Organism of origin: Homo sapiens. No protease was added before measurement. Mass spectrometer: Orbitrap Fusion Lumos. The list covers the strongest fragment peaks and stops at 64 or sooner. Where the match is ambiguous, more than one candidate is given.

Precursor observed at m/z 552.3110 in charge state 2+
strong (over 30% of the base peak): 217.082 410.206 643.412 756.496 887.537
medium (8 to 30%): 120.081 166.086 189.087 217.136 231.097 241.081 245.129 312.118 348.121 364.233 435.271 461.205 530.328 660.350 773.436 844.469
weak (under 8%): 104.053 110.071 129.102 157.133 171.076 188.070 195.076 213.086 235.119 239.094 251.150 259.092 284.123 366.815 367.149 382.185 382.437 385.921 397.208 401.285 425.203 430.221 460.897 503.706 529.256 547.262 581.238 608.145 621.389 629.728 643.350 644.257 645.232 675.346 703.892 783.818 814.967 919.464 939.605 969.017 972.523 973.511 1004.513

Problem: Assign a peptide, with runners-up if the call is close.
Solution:
#1 SEMILERLL [0.99]

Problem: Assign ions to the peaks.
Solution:
mz,ion
401.285,y3
530.328,y4
643.412,y5
756.496,y6
887.537,y7
217.082,b2
348.121,b3
461.205,b4
430.221,b7^2
972.523,b8
435.271,y7-H2O^2
189.087,a2
217.136,MI-CO internal
245.129,MI internal
104.053,immonium M
Probably mixed in: EEALLHPFF (2+), giving y1 166.086, b2 259.092, y3 410.206, y4 547.262, y5 660.350, y6 773.436, y7 844.469, y8 973.511